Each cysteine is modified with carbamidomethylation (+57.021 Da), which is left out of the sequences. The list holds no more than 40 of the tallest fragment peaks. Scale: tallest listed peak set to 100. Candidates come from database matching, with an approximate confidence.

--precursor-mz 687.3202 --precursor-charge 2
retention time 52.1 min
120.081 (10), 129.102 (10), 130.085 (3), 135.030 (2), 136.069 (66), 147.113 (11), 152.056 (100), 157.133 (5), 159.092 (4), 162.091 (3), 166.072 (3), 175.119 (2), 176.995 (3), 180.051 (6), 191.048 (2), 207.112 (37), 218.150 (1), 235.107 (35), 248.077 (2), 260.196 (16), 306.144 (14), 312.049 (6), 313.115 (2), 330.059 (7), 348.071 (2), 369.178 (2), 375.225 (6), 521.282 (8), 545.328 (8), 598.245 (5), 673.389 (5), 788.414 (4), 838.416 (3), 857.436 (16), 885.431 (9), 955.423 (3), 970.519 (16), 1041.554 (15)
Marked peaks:
mz,ion
147.113,y1
260.196,y2
375.225,y3
545.328,y5
673.389,y6
788.414,y7
235.107,b2
306.144,b3
129.102,y1-H2O
130.085,y1-NH3
857.436,y8-H3PO4
970.519,y9-H3PO4
1041.554,y10-H3PO4
521.282,y10-H3PO4^2
207.112,a2
Call: YAALS(ph)DQGLDIK
P(correct): 0.99
Molecular formula: C57H93N14O23P | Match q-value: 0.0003 | Source protein: Palladin (Palld, Q9ET54) | Location: 1373-1384 | Residues whose order the peaks leave open: Y1-A2, L4-S5, G8-L9

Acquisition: Organism of origin: Mus musculus. Cells lysed in 8 M urea, reduced, alkylated, trypsin-bead digested, C18 desalted; phosphopeptides enriched with TiO2; label-free LC-MS/MS on Q Exactive, Mascot search, Pescal quantification. Sample conditions: strain: MMTV-PyMT tumour-derived cancer cells; material: cultured tumour epithelial cells; time: 2 days; extract: phosphopeptides (TiO2 enrichment). The protease here was trypsin. The mass spectrometer was Q Exactive.